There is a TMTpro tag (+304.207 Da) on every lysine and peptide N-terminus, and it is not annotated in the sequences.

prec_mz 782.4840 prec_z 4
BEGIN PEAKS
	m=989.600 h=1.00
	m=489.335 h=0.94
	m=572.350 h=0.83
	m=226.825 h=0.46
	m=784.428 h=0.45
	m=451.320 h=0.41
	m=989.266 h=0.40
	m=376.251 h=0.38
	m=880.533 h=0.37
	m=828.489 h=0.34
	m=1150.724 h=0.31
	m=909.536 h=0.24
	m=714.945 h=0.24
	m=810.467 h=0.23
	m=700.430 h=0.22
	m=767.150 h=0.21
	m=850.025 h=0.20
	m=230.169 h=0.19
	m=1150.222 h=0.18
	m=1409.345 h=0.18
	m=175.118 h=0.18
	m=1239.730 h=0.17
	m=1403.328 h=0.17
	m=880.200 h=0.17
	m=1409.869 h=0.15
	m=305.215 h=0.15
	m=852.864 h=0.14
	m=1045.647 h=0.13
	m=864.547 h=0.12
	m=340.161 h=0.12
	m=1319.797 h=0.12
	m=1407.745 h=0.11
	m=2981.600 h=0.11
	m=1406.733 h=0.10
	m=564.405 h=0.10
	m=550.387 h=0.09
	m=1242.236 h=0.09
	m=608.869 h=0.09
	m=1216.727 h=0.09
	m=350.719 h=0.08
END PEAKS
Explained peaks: 175.12 is y1, 572.35 is y5, 784.43 is y7, 1216.73 is y8, 608.87 is y8++, 714.95 is y10++, 1150.22 is y15++, 767.15 is y15+++, 1319.80 is y18++, 880.20 is y18+++, 376.25 is b1, 489.34 is b2, 700.43 is b4, 828.49 is b5, 850.03 is b10++, 340.16 is PNQ internal, 305.22 is tag ion, 880.53 is y18+++ isotope, 1150.72 is y15++ isotope
What it could be:
#1 ALPNQPIKLDVIKPDGQVLR	0.90
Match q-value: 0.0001
Order taken from the database: P3-N4, P6-D10, V11-I12, P14-D15, G16-L19

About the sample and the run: Digestion was done with trypsin. The data come from Orbitrap Fusion Lumos.